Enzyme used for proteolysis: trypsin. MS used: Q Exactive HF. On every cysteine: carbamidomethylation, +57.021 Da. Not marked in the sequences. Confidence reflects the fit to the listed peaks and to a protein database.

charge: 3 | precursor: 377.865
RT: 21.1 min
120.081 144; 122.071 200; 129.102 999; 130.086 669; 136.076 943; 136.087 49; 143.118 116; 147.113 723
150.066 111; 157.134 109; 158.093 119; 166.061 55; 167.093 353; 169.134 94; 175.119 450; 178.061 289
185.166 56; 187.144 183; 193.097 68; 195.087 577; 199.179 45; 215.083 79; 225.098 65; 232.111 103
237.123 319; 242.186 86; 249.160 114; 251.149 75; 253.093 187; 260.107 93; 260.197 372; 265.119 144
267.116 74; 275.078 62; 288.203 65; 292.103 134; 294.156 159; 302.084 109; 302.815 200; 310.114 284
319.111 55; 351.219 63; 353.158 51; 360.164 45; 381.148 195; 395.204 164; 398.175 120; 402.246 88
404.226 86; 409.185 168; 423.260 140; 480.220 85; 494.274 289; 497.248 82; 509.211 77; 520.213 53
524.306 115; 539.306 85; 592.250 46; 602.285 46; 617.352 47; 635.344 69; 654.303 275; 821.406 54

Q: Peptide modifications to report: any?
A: Negative.

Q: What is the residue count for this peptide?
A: Peptide length = 10 residues.

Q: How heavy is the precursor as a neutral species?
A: 1130.573 Da, found by subtracting 1.00728 from the m/z and multiplying the difference by 3.

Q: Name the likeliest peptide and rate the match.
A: VGHDAQTYLK
Match confidence: 99%

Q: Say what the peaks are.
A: 129.102 = a2, 130.086 = y1-NH3, 136.076 = imm(Y), 147.113 = y1, 242.186 = y2-H2O, 260.197 = y2, 294.156 = b3, 310.114 = int(GHD), 409.185 = b4, 423.260 = y3, 480.220 = b5, 524.306 = y4, 635.344 = y5-NH3, 821.406 = y7-NH3